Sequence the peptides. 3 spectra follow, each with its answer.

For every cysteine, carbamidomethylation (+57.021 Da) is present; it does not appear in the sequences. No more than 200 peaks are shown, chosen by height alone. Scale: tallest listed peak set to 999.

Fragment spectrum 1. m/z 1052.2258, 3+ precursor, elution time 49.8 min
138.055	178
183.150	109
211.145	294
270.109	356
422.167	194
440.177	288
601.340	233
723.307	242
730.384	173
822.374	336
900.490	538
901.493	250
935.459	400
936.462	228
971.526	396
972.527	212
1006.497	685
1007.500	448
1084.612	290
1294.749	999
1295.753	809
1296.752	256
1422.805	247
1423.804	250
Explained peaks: 601.340 = y6, 730.384 = y7, 900.490 = y9, 971.526 = y10, 1084.612 = y11, 1294.749 = y13, 1422.805 = y14, 723.307 = b7, 822.374 = b8, 935.459 = b9, 1006.497 = b10, 183.150 = PL-CO internal, 211.145 = PL internal, 270.109 = PDG internal, 901.493 = y9 isotope, 936.462 = b9 isotope, 972.527 = y10 isotope, 1007.500 = b10 isotope, 1295.753 = y13 isotope, 1296.752 = y13 2nd isotope, 1423.804 = y14 isotope
Possible identities:
  DGQEHGVVLAPDGSTVAVQPLLAGLEAGLQGR | 0.90
Formula: C136H224N40O46; Theoretical neutral mass: 3153.6418 Da

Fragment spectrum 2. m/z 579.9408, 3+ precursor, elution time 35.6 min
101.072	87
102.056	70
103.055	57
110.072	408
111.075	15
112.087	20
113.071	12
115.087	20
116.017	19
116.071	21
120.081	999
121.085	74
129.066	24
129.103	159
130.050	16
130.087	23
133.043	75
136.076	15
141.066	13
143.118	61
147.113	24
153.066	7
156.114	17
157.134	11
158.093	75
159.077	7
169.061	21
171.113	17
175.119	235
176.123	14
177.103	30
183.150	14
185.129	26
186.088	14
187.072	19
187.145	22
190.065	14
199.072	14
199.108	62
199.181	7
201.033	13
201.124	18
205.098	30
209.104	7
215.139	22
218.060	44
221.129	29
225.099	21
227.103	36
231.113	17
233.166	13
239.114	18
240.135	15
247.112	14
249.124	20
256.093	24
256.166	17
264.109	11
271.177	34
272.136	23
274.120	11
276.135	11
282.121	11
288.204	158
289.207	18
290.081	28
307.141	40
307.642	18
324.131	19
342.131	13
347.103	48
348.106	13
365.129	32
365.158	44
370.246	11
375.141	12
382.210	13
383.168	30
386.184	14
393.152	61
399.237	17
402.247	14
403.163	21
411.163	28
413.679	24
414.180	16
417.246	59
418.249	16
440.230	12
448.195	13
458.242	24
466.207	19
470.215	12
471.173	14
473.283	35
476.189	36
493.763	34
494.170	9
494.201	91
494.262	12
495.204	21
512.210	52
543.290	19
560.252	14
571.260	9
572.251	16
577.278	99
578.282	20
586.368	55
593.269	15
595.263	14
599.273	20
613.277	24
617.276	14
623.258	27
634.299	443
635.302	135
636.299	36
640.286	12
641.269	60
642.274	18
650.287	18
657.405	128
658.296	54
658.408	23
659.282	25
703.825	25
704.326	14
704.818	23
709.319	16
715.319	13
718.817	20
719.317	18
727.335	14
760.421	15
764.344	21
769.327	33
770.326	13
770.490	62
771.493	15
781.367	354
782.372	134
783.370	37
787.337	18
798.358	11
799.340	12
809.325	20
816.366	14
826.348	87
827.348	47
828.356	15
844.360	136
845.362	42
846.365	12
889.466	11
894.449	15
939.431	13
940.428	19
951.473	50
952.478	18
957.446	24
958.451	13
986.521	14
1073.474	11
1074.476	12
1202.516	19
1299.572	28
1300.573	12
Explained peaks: 175.119 = y1, 288.204 = y2, 417.246 = y3, 577.278 = y4, 634.299 = y5, 781.367 = y6, 894.449 = y7, 951.473 = y8, 187.072 = b2, 411.163 = b4, 512.210 = b5, 659.282 = b6, 787.337 = b7, 844.360 = b8, 957.446 = b9, 158.093 = y1-NH3, 271.177 = y2-NH3, 399.237 = y3-H2O, 560.252 = y4-NH3, 617.276 = y5-NH3, 764.344 = y6-NH3, 169.061 = b2-H2O, 256.093 = b3-H2O, 393.152 = b4-H2O, 494.201 = b5-H2O, 641.269 = b6-H2O, 769.327 = b7-H2O, 826.348 = b8-H2O, 413.679 = b8-H2O++, 939.431 = b9-H2O, 102.056 = a1, 159.077 = a2, 383.168 = a4, 816.366 = a8, 143.118 = GL-CO internal, 171.113 = GL internal, 177.103 = FG-CO internal, 186.088 = QG internal, 190.065 = GC-CO internal, 205.098 = FG internal, 218.060 = GC internal, 221.129 = TF-CO internal, 225.099 = SH internal, 231.113 = TF-H2O internal, 239.114 = HT internal, 249.124 = TF internal, 264.109 = GSH-H2O internal, 276.135 = FQ internal, 282.121 = GSH internal, 290.081 = CE internal, 347.103 = GCE internal, 365.129 = FGC internal, 386.184 = HTF internal, 403.163 = CEL internal, 494.170 = FGCE internal, 101.072 = immonium Q, 110.072 = immonium H, 112.087 = immonium R-NH3, 120.081 = immonium F, 133.043 = immonium C(cam), 111.075 = immonium H isotope, 121.085 = immonium F isotope, 176.123 = y1 isotope, 289.207 = y2 isotope, 348.106 = GCE internal isotope, 414.180 = b8-H2O++ isotope, 418.249 = y3 isotope, 495.204 = b5-H2O isotope, 578.282 = y4 isotope, 635.302 = y5 isotope, 642.274 = b6-H2O isotope, 770.326 = b7-H2O isotope, 782.372 = y6 isotope, 783.370 = y6 2nd isotope, 827.348 = b8-H2O isotope, 828.356 = b8-H2O 2nd isotope, 845.362 = b8 isotope, 846.365 = b8 2nd isotope, 952.478 = y8 isotope, 958.451 = b9 isotope
Possible identities:
  EGSHTFQGLFGCELR | 0.99
Formula: C75H112N22O24S; Theoretical neutral mass: 1736.7941 Da

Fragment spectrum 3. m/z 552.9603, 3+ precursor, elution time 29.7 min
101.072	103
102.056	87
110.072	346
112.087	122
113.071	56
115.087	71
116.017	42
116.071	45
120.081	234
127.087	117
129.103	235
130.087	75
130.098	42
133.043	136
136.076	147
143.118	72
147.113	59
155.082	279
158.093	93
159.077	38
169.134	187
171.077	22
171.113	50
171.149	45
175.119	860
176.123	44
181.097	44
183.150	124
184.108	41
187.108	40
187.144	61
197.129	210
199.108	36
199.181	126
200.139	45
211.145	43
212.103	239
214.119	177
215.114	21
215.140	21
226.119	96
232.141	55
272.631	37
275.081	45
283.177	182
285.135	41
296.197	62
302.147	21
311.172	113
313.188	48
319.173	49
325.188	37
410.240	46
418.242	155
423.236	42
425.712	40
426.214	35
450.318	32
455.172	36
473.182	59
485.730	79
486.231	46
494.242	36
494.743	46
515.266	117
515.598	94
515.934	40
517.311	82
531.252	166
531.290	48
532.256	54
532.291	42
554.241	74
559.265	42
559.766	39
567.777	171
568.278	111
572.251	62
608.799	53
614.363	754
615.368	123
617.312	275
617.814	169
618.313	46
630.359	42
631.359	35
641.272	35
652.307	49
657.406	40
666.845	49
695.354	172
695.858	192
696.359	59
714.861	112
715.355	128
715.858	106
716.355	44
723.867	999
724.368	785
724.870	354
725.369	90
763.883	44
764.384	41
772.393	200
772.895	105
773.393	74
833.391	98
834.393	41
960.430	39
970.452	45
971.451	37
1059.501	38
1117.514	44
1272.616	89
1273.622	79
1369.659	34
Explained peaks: 175.119 = y1, 531.252 = y5, 425.712 = y7++, 494.242 = y8++, 567.777 = y9++, 617.312 = y10++, 666.845 = y11++, 695.354 = y12++, 723.867 = y13++, 772.393 = y14++, 515.266 = y14+++, 211.145 = b2, 325.188 = b4, 158.093 = y1-NH3, 833.391 = y7-NH3, 970.452 = y8-NH3, 485.730 = y8-NH3++, 1117.514 = y9-NH3, 559.265 = y9-NH3++, 608.799 = y10-NH3++, 714.861 = y13-H2O++, 715.355 = y13-NH3++, 763.883 = y14-NH3++, 183.150 = a2, 127.087 = PG-CO internal, 155.082 = PG internal, 212.103 = PGG internal, 214.119 = GGV internal, 285.135 = FH internal, 311.172 = PGGV internal, 313.188 = GGVV internal, 410.240 = PGGVV internal, 110.072 = immonium H, 112.087 = immonium R-NH3, 120.081 = immonium F, 136.076 = immonium Y, 176.123 = y1 isotope, 426.214 = y7++ isotope, 486.231 = y8-NH3++ isotope, 515.598 = y14+++ isotope, 515.934 = y14+++ 2nd isotope, 532.256 = y5 isotope, 559.766 = y9-NH3++ isotope, 568.278 = y9++ isotope, 617.814 = y10++ isotope, 618.313 = y10++ 2nd isotope, 695.858 = y12++ isotope, 696.359 = y12++ 2nd isotope, 715.858 = y13-NH3++ isotope, 716.355 = y13-NH3++ 2nd isotope, 724.368 = y13++ isotope, 724.870 = y13++ 2nd isotope, 725.369 = y13++ 3rd isotope, 764.384 = y14-NH3++ isotope, 772.895 = y14++ isotope, 773.393 = y14++ 2nd isotope, 834.393 = y7-NH3 isotope, 971.451 = y8-NH3 isotope
Possible identities:
  LPGGVVFHYRPGSDR | 0.99
Formula: C75H113N23O20; Theoretical neutral mass: 1655.8532 Da

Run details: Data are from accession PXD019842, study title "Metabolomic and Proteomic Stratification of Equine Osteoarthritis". The material is from Equus caballus. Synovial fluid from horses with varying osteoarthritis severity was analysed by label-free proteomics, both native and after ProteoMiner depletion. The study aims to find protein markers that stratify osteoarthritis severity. The sample: material: synovial fluid; extract: native (no depletion). Proteolysis was carried out with trypsin. Instrument used: Q Exactive.